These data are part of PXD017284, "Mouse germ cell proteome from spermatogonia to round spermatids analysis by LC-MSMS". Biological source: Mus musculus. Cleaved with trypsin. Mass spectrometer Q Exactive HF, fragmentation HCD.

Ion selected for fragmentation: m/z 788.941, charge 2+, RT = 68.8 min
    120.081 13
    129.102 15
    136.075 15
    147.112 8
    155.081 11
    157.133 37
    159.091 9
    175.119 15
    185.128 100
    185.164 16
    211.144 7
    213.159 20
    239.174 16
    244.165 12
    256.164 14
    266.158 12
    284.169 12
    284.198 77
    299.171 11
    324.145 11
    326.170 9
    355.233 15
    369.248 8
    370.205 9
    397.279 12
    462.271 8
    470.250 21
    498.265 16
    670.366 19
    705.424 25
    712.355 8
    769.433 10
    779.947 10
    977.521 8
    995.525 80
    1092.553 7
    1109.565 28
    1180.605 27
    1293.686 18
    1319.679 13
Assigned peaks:
m/z 147.11: y1+ +K
m/z 284.17: y2+ +H
m/z 470.25: y3+ +W
m/z 670.37: y5+ +SL
m/z 769.43: y6+ +V
m/z 995.53: y8+ +PE
m/z 498.27: y8++
m/z 1109.57: y9+ +N
m/z 1180.61: y10+ +A
m/z 1293.69: y11+ +L
m/z 185.13: b2+ +AL
m/z 284.20: b3+ +V
m/z 397.28: b4+ +L
m/z 129.10: y1-H2O+
m/z 266.16: y2-H2O+
m/z 1092.55: y9-NH3+
m/z 977.52: b10-NH3+
m/z 157.13: a2+
m/z 779.95: prec-H2O++
m/z 185.16: internal-LV-CO
m/z 213.16: internal-LV
m/z 299.17: internal-LAN
m/z 324.15: internal-WH
m/z 326.17: internal-PEV
m/z 159.09: immonium W
Proposed sequence: ALVLANPEVSLWHK
Estimated probability: 99%
Chemical formula: C74H117N19O19
Monoisotopic mass: 1575.8773 Da
Share of listed intensity explained: 76%
Cleavages seen: 10 of 13
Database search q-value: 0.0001
Protein match: Midasin (Mdn1, A2ANY6)
Species: Mus musculus
Measured neutral mass: 1575.867 Da